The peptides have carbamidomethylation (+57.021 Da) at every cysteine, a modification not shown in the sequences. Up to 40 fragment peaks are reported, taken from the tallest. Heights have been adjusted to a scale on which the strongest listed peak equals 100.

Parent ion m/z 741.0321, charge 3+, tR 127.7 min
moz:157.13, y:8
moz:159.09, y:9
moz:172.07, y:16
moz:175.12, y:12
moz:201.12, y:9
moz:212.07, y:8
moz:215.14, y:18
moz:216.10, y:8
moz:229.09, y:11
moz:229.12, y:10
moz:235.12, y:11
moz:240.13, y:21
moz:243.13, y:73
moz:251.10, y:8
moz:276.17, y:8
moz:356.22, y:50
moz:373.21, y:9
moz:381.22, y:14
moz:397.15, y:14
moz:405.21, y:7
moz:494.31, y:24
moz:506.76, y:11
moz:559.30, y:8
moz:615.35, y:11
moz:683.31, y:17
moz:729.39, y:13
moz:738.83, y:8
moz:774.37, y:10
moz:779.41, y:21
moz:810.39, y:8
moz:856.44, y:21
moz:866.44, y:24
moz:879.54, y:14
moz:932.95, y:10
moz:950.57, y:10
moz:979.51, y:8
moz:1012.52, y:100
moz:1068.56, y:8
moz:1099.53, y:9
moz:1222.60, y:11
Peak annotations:
  172.07 b1
  212.07 b2-NH3
  229.09 b2
  381.22 y3
  397.15 b4-NH3
  779.41 y7
  866.44 y8
  1222.60 y11
Potential peptides:
1) (+43.01)-QGQGMVELLDQLSPETAPHK, probability 35%

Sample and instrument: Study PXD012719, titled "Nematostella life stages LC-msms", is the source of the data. Sample species: Nematostella vectensis. The protease here was trypsin. Instrument and fragmentation method: Q Exactive, HCD.